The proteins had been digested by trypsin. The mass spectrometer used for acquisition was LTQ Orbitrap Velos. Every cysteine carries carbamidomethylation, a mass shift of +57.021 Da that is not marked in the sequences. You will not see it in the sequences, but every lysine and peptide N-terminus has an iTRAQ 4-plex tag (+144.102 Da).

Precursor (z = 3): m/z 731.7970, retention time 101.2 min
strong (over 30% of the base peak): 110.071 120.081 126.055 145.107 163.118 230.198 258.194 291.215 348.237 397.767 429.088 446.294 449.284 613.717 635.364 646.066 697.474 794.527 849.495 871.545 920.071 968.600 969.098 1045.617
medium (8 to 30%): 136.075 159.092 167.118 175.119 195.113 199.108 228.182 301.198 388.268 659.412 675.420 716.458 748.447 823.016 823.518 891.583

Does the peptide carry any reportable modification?
Modifications to report: none.

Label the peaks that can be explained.
291.215 (y1) | 348.237 (y2) | 449.284 (y3) | 635.364 (y4) | 748.447 (y5) | 849.495 (y6) | 1045.617 (y8) | 659.412 (y9^2) | 823.016 (y12^2) | 871.545 (y13^2) | 920.071 (y14^2) | 613.717 (y14^3) | 968.600 (y15^2) | 646.066 (y15^3) | 258.194 (b1) | 230.198 (a1) | 167.118 (internal PP-CO) | 195.113 (internal PP) | 199.108 (internal PT) | 697.474 (internal PTILK) | 794.527 (internal PPTILK) | 159.092 (Imm-W) | 823.518 (y12^2 iso1) | 969.098 (y15^2 iso1)

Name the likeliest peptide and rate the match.
LPPPTILKPVTLWTGK
How sure: high, 99%
Close rivals: n/a